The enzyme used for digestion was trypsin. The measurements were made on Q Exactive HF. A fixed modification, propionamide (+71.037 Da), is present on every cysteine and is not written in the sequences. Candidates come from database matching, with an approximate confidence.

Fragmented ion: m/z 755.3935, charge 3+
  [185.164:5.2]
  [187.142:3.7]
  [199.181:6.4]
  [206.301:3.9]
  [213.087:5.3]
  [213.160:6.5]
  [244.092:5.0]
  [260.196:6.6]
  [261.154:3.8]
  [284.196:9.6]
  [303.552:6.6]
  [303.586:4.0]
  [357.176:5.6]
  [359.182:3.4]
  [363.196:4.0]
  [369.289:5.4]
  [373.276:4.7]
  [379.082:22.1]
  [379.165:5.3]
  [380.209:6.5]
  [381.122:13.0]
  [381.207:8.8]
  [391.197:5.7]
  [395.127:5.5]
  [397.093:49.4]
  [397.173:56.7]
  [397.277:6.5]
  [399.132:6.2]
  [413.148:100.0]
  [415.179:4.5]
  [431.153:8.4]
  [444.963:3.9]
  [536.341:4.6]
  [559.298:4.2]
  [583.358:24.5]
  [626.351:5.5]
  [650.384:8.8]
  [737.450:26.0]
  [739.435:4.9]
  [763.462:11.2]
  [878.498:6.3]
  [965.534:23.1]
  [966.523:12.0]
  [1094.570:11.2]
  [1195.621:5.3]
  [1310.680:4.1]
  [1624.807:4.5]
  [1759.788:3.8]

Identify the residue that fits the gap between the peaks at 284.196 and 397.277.
The spacing comes out at 113.081. That corresponds to leucine or isoleucine (L/I), residue mass 113.084.

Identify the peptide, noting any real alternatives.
{"IGLLDQVTNDTESDINYLLK": "99%"}

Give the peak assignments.
- 187.142: y3²⁺
- 260.196: y2
- 284.196: b3
- 357.176: int(LDQ)
- 373.276: y3
- 391.197: int(INY)
- 397.277: b4
- 536.341: y4
- 650.384: y5
- 739.435: b7
- 763.462: y6
- 878.498: y7
- 965.534: y8
- 1094.570: y9
- 1195.621: y10
- 1624.807: y14